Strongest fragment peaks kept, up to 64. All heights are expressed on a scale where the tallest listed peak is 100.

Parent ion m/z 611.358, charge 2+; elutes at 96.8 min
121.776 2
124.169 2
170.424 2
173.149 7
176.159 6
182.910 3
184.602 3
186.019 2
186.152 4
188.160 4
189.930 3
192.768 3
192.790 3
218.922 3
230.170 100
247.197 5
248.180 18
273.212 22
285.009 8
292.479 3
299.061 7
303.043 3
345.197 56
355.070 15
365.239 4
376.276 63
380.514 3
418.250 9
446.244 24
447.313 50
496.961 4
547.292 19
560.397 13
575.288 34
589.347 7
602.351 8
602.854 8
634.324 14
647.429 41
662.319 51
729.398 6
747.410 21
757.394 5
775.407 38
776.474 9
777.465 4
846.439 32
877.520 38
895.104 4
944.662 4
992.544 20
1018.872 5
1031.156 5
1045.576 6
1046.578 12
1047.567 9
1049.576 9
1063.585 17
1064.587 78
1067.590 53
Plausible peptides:
1) [TMT6plex]-DTESLAK[TMT6plex]	80%
2) [TMT6plex]-DTESIAK[TMT6plex]	20%
Leucine and isoleucine cannot be told apart here.
Neutral mass: 1220.701 Da
Assigned peaks, taking the likeliest candidate:
  376.276 y1
  447.313 y2
  560.397 y3
  647.429 y4
  776.474 y5
  877.520 y6
  345.197 b1
  446.244 b2
  575.288 b3
  662.319 b4
  775.407 b5
  846.439 b6
  757.394 b5-18
  418.250 a2
  547.292 a3
  634.324 a4
  747.410 a5
  602.351 prec-18^2+
  230.170 intact tag
  602.854 prec-18^2+ isotope

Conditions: Species: Homo sapiens. Cleaved with trypsin. Instrument and fragmentation method: Q Exactive, HCD.